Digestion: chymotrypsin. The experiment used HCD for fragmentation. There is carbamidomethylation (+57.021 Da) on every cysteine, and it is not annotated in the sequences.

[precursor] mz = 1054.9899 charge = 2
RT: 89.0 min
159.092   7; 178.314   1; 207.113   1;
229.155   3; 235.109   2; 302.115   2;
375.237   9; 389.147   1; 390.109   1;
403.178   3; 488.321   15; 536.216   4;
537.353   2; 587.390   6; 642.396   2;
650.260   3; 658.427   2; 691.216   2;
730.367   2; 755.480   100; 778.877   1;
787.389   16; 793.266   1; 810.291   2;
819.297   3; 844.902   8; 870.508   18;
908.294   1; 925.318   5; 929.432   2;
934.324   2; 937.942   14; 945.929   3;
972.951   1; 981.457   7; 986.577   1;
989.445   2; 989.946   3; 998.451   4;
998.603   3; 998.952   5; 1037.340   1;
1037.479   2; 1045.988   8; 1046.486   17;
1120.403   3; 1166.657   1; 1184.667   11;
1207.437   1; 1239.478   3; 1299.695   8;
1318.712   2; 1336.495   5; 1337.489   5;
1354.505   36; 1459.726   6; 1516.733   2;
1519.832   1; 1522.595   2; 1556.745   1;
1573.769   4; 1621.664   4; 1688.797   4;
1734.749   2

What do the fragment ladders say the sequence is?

The precursor's neutral mass is 2107.965 Da, given m/z 1054.9899 and charge 2+.

y ions, from the C-terminus, starting at water plus a proton (19.018):
y? 375.237: +356.219 = a stretch that the mass alone does not identify
y? 488.321: +113.084 = L/I
y? 587.390: +99.069 = V
y? 658.427: +71.037 = A
y? 755.480: +97.053 = P
y? 870.508: +115.028 = D
y? 998.603: +128.095 = K
y? 1184.667: +186.064 = a mass that would fit W, or A + D, or E + G
y? 1299.695: +115.028 = D
y? 1459.726: +160.031 = C(+57.02)
y? 1573.769: +114.043 = N
y? 1688.797: +115.028 = D
Remainder from the last y ion to MH+: 420.18 = a stretch that the mass alone does not identify

b ions: N-terminus first, starting mass one proton (1.007):
b2 235.109: +234.102 = a mass that would fit A + Y, or F + S, or H + P
b4 536.216: +301.107 = a mass that would fit D + W
b5 650.260: +114.044 = N
b6 810.291: +160.031 = C(+57.02)
b7 925.318: +115.027 = D
b? 1239.478: +314.160 = a mass that would fit K + W
b? 1354.505: +115.027 = D
b? 1522.595: +168.090 = a mass that would fit A + P
b? 1621.664: +99.069 = V
b? 1734.749: +113.085 = L/I
The gap from the last b ion to the whole peptide (MH+, less water) is 356.21, which corresponds to a stretch that the mass alone does not identify

From b 235.109, y 1688.797 and the neutral mass: 186.07 = W

Reading, N- to C-terminus: [gap 234.102]WDNCD[gap 186.064]KDPAVL[gap 356.219] (unresolved stretches are given as masses). I and L are not distinguished.

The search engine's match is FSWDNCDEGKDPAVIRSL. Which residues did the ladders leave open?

Gap 234.102 -> FS (234.100)
Gap 186.064 -> EG (186.064)
Gap 356.219 -> RSL (356.217)
Whole peptide: calculated 2107.963 Da, measured 2107.965.

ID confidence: 99%
Identified fragments:
W immonium: 159.09
a2: 207.11
b2: 235.11
int WD: 302.12
y3: 375.24
int SWD: 389.15
int DNC: 390.11
b3-H2O: 403.18
y4: 488.32
b4: 536.22
int PAVIR: 537.35
y5: 587.39
b5: 650.26
y6: 658.43
y13++: 730.37
y7: 755.48
y14-NH3++: 778.88
y14++: 787.39
b6-NH3: 793.27
b6: 810.29
y15++: 844.90
y8: 870.51
b7-NH3: 908.29
b7: 925.32
y16-NH3++: 929.43
y16++: 937.94
b16++: 945.93
y17-NH3++: 972.95
y17++: 981.46
b17++: 989.45
b17++ M+1: 989.95
y9: 998.60
b8-NH3: 1037.34
prec-H2O++: 1045.99
prec-NH3++: 1046.49
y11-H2O: 1166.66
y11: 1184.67
b10: 1239.48
y12: 1299.70
b11-H2O: 1336.50
b11-NH3: 1337.49
b11: 1354.51
y13: 1459.73
b13: 1522.60
y14-NH3: 1556.75
y14: 1573.77
b14: 1621.66
y15: 1688.80
b15: 1734.75